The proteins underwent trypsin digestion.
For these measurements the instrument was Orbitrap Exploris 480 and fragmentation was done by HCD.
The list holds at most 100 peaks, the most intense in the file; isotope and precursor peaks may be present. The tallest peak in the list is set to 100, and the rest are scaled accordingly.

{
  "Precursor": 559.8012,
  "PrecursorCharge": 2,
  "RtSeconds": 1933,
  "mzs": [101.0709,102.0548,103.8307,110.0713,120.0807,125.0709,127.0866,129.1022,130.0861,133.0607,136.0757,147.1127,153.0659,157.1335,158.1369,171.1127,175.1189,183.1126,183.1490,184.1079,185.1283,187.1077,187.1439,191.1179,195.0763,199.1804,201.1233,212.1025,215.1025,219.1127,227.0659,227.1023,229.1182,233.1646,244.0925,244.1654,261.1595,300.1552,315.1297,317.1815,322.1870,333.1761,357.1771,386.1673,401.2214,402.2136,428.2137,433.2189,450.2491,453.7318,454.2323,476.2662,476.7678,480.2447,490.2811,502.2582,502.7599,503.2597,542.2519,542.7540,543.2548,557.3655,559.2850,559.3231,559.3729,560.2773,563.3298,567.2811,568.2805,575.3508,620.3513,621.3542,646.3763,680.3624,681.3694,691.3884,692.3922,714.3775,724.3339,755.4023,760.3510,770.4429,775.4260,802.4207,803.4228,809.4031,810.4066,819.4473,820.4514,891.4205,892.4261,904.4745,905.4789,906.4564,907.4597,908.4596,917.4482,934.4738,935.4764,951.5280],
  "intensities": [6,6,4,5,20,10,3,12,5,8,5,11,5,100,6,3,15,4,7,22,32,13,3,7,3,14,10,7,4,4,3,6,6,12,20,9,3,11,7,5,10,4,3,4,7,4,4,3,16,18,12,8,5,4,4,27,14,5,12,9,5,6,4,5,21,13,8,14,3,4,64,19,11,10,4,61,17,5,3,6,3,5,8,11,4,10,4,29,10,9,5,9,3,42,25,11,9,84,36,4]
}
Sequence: AIDQAGIQFR - 99%
PTMs: none | Molecular formula: C49H79N15O15 | Residues whose order the peaks leave open: A1-I2
Assigned peaks:
101.0709	immonium Q
120.0807	immonium F
157.1335	a_2
158.1369	a_2 13C
171.1127	int(GI)
175.1189	y_1
185.1283	b_2
201.1233	int(ID-CO)
229.1182	int(ID)
244.0925	int(DQ)
300.1552	b_3
315.1297	int(DQA)
322.1870	y_2
357.1771	int(IDQ)
428.2137	b_4
433.2189	y_3-NH3
450.2491	y_3
563.3298	y_4
620.3513	y_5
621.3542	y_5 13C
691.3884	y_6
692.3922	y_6 13C
802.4207	y_7-NH3
803.4228	y_7-NH3 13C
819.4473	y_7
820.4514	y_7 13C
917.4482	y_8-NH3
934.4738	y_8
935.4764	y_8 13C